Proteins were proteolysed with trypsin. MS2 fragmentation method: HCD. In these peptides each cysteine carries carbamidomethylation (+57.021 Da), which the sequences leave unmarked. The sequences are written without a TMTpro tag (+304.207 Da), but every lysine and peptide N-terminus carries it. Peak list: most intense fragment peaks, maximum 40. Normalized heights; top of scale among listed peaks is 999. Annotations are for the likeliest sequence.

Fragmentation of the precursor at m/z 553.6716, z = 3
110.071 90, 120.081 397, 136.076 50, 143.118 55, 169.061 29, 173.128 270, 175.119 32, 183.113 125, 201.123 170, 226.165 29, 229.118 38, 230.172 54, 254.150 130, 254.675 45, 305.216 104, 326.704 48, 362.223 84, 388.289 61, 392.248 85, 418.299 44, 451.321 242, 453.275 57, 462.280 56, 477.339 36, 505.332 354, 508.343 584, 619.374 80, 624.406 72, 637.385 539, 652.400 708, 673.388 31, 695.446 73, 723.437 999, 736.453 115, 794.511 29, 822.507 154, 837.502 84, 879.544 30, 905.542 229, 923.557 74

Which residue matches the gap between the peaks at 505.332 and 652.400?
The spacing of 147.068 matches phenylalanine (F), whose residue mass is 147.068.

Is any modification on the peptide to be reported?
Modifications to report: none.

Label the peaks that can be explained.
451.32 y1; 226.17 y1++; 508.34 y2; 254.68 y2++; 637.39 y3; 736.45 y4; 837.50 y5; 392.25 b1; 505.33 b2; 652.40 b3; 723.44 b4; 822.51 b5; 923.56 b6; 619.37 y3-H2O; 905.54 b6-H2O; 477.34 a2; 624.41 a3; 695.45 a4; 794.51 a5; 173.13 VT-CO internal; 183.11 VT-H2O internal; 201.12 VT internal; 229.12 VE internal; 120.08 F immonium; 305.22 tag ion

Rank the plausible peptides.
SLFAVTVEGK, 0.99

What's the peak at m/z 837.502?
Peak m/z 837.502 -> y5: the last 5 residues (TVEGK), charge 1+.

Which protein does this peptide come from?
E3 ubiquitin-protein ligase HERC2 (HERC2, O95714), residues 3003 to 3012.